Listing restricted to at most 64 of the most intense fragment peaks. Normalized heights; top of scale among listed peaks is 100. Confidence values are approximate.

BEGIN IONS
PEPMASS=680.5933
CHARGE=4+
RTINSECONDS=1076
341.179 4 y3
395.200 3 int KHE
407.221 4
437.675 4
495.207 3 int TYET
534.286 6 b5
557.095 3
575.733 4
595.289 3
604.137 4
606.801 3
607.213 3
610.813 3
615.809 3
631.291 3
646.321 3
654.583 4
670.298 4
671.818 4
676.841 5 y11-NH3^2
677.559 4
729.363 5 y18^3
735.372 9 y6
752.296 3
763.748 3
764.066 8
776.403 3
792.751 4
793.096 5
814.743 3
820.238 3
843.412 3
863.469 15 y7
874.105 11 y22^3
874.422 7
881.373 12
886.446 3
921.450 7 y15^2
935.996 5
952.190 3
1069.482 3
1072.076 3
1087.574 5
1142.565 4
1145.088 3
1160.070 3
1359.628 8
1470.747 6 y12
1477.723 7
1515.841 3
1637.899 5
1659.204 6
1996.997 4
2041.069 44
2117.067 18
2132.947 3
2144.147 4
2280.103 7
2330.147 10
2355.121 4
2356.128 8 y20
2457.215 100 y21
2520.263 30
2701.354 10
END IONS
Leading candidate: VYTGLSTRNQETYETLKHEKPPQ, probability 90%
Modified residues: none; Theoretical neutral mass: 2718.3613 Da; Bond coverage: 9 of 22; From protein: High affinity immunoglobulin epsilon receptor subunit gamma (FCER1G, P30273); Precursor neutral mass: 2718.344 Da; Order not shown by the fragments: G4-L5, S6-R8, N9-E11, T12-L16, H18-K20, P21-Q23

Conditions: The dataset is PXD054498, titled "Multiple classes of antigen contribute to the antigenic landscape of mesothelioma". The sample material stems from Homo sapiens. Sample conditions: material: pleural effusion cells; clinical group: epithelioid malignant pleural mesothelioma; extract: HLA class I peptides (W6/32 immunoprecipitation). Digestion protocol: none (no protease). MS/MS acquired on Bruker Daltonics timsTOF series.